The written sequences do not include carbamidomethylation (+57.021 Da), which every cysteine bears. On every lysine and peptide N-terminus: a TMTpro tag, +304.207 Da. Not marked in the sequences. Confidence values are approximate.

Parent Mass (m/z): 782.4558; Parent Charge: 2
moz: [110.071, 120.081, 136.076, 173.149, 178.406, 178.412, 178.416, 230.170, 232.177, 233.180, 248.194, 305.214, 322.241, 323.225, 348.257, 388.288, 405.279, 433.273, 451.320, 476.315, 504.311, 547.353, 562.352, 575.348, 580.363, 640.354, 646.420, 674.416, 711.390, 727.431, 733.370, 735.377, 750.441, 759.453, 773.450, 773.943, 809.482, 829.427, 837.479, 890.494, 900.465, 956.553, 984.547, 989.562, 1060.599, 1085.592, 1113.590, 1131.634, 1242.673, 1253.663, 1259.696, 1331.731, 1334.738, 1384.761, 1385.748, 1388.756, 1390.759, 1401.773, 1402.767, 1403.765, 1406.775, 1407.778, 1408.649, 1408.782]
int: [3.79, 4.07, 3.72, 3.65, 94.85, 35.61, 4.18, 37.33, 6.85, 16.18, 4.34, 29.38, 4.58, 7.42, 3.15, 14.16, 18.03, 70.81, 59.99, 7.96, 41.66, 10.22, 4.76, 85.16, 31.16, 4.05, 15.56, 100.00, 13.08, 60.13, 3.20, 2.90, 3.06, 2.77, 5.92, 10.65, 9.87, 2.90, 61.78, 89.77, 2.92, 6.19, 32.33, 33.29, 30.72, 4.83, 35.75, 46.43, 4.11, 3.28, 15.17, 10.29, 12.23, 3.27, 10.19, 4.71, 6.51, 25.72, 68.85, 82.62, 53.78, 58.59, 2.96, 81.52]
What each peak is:
451.320 → y1
580.363 → y2
727.431 → y3
890.494 → y4
989.562 → y5
1060.599 → y6
1131.634 → y7
433.273 → b1
504.311 → b2
575.348 → b3
674.416 → b4
837.479 → b5
984.547 → b6
1113.590 → b7
562.352 → y2-18
405.279 → a1
476.315 → a2
547.353 → a3
646.420 → a4
809.482 → a5
956.553 → a6
1085.592 → a7
773.450 → precursor-18(2+)
773.943 → precursor-17(2+)
120.081 → imm F
136.076 → imm Y
305.214 → cleaved tag
Top hit: QAAVYFEK
Chance of being right: 0.99
Alternatives: none close
Monoisotopic mass: 1562.8954 Da; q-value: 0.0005; Source protein: Stress-induced-phosphoprotein 1 (STIP1, P31948); Taxon: Homo sapiens; Measured neutral mass: 1562.897 Da; Peptide ends: one end was not made by the enzyme; Order taken from the database: none

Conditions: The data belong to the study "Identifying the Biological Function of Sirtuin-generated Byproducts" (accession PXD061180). The sample was prepared from Homo sapiens. Sample details: strain: HCT116; material: cell lysate; extract: soluble fraction after 48-58 °C heat gradient; multiplexed treatments: water control, O-acetyl-ADP-ribose, ADP-ribose, nicotinamide, NAD, AMP (1 mM each). Protein cleavage by trypsin. Instrument = Orbitrap Fusion Lumos; fragmentation = HCD.